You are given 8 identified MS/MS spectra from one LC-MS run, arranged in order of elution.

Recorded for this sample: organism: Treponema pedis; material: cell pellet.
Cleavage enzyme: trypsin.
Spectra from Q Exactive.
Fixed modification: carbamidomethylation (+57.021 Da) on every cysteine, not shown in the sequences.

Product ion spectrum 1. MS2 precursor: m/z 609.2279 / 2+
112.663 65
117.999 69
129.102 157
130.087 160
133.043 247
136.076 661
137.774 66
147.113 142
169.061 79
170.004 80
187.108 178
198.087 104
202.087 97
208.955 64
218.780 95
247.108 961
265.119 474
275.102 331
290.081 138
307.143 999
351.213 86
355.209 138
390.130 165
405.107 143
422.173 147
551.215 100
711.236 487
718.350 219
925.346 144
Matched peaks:
147.113,y1
307.143,y2
422.173,y3
551.215,y4
711.236,y5
925.346,y7
129.102,y1-H2O
130.087,y1-NH3
275.102,b2-H2O
390.130,b3-H2O
265.119,a2
290.081,CE internal
405.107,CED internal
133.043,immonium C(cam)
136.076,immonium Y
Suggested sequence: EYDVCEDCK
Estimated probability: 0.99
Lower-ranked matches: none found
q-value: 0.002

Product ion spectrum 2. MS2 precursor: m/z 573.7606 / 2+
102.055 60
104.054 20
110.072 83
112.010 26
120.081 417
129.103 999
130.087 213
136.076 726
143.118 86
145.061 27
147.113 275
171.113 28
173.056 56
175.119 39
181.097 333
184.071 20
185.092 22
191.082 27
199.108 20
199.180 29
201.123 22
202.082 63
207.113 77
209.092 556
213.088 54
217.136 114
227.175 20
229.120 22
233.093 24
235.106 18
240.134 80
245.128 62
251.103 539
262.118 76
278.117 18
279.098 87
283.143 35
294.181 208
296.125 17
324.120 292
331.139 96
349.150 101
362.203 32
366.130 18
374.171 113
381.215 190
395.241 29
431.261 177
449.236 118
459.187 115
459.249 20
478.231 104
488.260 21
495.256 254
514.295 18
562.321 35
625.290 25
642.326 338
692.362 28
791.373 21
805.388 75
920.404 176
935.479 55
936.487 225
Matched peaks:
147.113,y1
294.181,y2
381.215,y3
495.256,y4
642.326,y5
805.388,y6
129.103,y1-H2O
130.087,y1-NH3
478.231,y4-NH3
209.092,b2-H2O
324.120,b3-H2O
102.055,a1
199.108,a2
184.071,NS-H2O internal
185.092,PD-CO internal
202.082,NS internal
207.113,SF-CO internal
213.088,PD internal
235.106,SF internal
251.103,DY-CO internal
262.118,FN internal
279.098,DY internal
331.139,FNS-H2O internal
349.150,FNS internal
120.081,immonium F
136.076,immonium Y
Suggested sequence: EPDYFNSFK
Estimated probability: 0.99
Lower-ranked matches: none found
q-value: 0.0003

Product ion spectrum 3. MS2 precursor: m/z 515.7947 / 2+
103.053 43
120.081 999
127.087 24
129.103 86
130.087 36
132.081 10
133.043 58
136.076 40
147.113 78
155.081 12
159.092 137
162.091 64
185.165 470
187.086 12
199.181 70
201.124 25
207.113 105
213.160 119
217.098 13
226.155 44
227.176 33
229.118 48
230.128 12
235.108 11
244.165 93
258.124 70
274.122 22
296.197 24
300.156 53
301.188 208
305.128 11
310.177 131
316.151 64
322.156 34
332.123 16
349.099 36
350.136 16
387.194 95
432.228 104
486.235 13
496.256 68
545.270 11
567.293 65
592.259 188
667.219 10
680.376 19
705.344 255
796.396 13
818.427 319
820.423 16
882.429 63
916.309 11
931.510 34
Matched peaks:
147.113,y1
244.165,y2
301.188,y3
432.228,y4
592.259,y5
705.344,y6
818.427,y7
931.510,y8
213.160,b2
129.103,y1-H2O
130.087,y1-NH3
226.155,y2-H2O
185.165,a2
127.087,GP-CO internal
155.081,GP internal
199.181,II-CO internal
227.176,II internal
274.122,LC internal
349.099,CMG internal
133.043,immonium C(cam)
Suggested sequence: VIILCMGPK
Estimated probability: 0.99
Lower-ranked matches: none found
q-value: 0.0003
Probably co-isolated: FSDIAWYK [z=2] - b2 235.108, y2 310.177, b3 350.136, y3 496.256, y4 567.293, y5 680.376

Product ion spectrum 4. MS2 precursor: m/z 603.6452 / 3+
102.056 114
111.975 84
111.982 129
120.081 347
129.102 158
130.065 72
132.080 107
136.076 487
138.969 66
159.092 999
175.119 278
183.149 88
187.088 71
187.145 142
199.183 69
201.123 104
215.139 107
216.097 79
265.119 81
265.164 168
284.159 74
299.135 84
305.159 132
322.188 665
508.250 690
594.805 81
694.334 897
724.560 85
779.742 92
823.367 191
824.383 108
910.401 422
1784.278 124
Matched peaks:
175.119,y1
322.188,y2
508.250,y4
694.334,y5
823.367,y6
910.401,y7
305.159,y2-NH3
187.145,TL-CO internal
201.123,TV internal
215.139,TL internal
216.097,NT internal
102.056,immonium E
120.081,immonium F
159.092,immonium W
Suggested sequence: IGVNTTVTLSEWGEFR
Estimated probability: 0.90
Lower-ranked matches: none found
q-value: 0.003

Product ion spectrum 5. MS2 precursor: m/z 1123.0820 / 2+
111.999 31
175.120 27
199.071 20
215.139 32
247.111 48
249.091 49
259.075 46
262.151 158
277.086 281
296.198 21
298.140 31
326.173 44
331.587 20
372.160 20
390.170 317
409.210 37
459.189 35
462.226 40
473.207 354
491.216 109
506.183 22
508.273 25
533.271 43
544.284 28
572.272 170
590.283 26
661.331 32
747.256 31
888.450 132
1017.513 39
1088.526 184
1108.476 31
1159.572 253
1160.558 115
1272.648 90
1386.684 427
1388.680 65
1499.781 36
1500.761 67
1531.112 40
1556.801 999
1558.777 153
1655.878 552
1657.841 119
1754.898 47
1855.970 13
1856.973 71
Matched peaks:
175.120,y1
262.151,y2
462.226,y4
533.271,y5
661.331,y6
888.450,y8
1017.513,y9
1088.526,y10
1159.572,y11
1272.648,y12
1386.684,y13
1499.781,y14
1556.801,y15
1655.878,y16
1855.970,y18
277.086,b2
390.170,b3
491.216,b4
590.283,b5
259.075,b2-H2O
326.173,b3-CH4SO
372.160,b3-H2O
473.207,b4-H2O
572.272,b5-H2O
249.091,a2
215.139,LT internal
Suggested sequence: M(ox)ELTVVGINIAAENLQAAESR
Estimated probability: 0.99
Lower-ranked matches: none found
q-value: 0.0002

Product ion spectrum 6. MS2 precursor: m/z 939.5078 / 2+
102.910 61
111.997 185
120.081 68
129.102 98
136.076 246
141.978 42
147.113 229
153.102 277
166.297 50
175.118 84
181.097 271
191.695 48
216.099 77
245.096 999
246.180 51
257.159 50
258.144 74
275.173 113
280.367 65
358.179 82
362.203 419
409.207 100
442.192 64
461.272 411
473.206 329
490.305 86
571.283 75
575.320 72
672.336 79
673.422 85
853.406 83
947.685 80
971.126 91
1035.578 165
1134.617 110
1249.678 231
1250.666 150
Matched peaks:
147.113,y1
275.173,y2
362.203,y3
461.272,y4
673.422,y6
1035.578,y9
1249.678,y11
129.102,y1-H2O
257.159,y2-H2O
258.144,y2-NH3
358.179,IPM(ox) internal
473.206,PM(ox)ID internal
120.081,immonium F
Suggested sequence: TGIPM(ox)IDVFNTLVVSQK
Estimated probability: 0.90
Lower-ranked matches: none found
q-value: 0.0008

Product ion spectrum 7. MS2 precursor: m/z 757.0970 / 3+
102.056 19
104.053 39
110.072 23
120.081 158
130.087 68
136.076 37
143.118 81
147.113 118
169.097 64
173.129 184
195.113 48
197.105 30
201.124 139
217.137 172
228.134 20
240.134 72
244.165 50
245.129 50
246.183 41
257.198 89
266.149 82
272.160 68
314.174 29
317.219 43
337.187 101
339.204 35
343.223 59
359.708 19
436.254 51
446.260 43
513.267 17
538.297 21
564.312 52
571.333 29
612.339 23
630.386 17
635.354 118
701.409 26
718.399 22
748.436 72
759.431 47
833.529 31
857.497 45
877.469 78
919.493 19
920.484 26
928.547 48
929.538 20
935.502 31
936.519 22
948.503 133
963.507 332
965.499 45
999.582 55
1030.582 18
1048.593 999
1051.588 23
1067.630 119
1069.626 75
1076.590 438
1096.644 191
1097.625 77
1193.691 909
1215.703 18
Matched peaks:
147.113,y1
246.183,y2
317.219,y3
446.260,y4
630.386,y6
701.409,y7
857.497,y9
928.547,y10
999.582,y11
1096.644,y12
1193.691,y13
571.333,b5
718.399,b6
359.708,b6++
963.507,b9
1076.590,b10
130.087,y1-NH3
1097.625,y22-H2O++
197.105,b2-NH3
1048.593,a10
169.097,PA internal
195.113,PP internal
228.134,AVG internal
240.134,PAA internal
245.129,PF internal
266.149,PPA internal
272.160,TGL internal
314.174,AIE internal
337.187,PPAA internal
339.204,PAAV internal
436.254,PPAAV internal
102.056,immonium E
120.081,immonium F
Suggested sequence: GRPFLFSTGLPPAAVGAAIEAVK
Estimated probability: 0.99
Lower-ranked matches: none found
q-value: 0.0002

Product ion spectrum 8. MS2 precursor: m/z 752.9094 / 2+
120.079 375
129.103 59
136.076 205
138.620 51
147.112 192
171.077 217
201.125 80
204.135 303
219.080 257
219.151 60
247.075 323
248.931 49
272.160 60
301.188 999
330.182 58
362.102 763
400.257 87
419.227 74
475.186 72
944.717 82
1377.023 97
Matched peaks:
147.112,y1
204.135,y2
301.188,y3
400.257,y4
247.075,b2
362.102,b3
475.186,b4
129.103,y1-H2O
219.080,a2
201.125,LS internal
272.160,LSA internal
419.227,FLSA internal
120.079,immonium F
Suggested sequence: DMDIVFLSALVPGK
Estimated probability: 0.99
Lower-ranked matches: none found
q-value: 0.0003